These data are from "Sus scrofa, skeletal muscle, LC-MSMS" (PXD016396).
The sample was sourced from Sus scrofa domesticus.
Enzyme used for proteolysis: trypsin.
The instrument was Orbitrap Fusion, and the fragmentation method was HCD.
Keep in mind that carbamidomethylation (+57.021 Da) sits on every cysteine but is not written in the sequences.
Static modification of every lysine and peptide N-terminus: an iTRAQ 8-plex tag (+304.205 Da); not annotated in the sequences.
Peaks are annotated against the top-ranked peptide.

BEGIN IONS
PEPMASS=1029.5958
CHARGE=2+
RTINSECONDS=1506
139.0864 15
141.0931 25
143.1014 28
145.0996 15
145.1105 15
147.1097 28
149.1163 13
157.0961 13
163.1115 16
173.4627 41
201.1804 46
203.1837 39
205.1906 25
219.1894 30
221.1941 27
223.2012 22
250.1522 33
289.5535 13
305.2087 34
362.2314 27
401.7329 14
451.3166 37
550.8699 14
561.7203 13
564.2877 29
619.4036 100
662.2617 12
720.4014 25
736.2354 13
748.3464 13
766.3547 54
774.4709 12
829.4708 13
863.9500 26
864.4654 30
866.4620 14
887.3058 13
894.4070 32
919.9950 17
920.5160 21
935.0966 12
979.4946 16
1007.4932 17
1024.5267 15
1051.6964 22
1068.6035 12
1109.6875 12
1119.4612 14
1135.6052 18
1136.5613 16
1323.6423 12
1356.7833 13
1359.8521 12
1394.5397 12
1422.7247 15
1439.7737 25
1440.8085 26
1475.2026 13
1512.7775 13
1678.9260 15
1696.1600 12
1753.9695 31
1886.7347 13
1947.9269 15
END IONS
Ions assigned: {"y1 +K": 451.3166, "y3 +PA": 619.4036, "y4 +K": 1051.6964, "b1 +G": 362.2314, "b3 +SD": 564.2877, "b5 +SD": 766.3547, "b6 +Q": 894.4070, "b7 +L": 1007.4932, "b8 +K": 1439.7737, "b8++": 720.4014, "y10-H2O": 1678.9260, "b5-H2O": 748.3464, "a7": 979.4946, "cleaved tag": 305.2087}
Shortlist:
* GSDSDQLKPAK [0.99]
Formula: C68[13C]21H152N23[15N]3O28 | Share of listed intensity explained: 32% | Bonds covered: 7 of 10 | Precursor neutral mass: 2057.177 Da